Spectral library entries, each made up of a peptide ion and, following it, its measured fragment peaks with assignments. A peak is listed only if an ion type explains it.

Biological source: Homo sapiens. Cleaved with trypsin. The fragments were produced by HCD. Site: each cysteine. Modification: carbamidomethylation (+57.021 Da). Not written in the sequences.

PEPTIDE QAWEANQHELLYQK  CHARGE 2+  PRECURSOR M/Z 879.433
	129.102 , 91.5 y1-H2O+
	130.087 , 27.1 y1-NH3+
	136.076 , 42.8 imm Y
	147.113 , 50.7 y1+
	159.092 , 51.8 imm W
	172.108 , 32.6 a2+
	182.093 , 23.1 b2-H2O+
	200.103 , 46.2 b2+
	257.160 , 29.0 y2-H2O+
	258.145 , 43.3 y2-NH3+
	275.172 , 41.4 y2+
	369.156 , 27.5 b3-NH3+
	386.182 , 23.7 b3+
	438.235 , 73.3 y3+
	551.317 , 24.8 y4+
	779.883 , 23.2 y12++
	870.427 , 71.8 precursor-H2O++
	870.921 , 100.0 precursor-NH3++
	930.502 , 31.7 y7+
	1190.518 , 26.6 b10-NH3+
	1243.642 , 39.6 y10+
	1303.612 , 27.8 b11-NH3+
	1372.675 , 29.1 y11+
Conf.: 0.99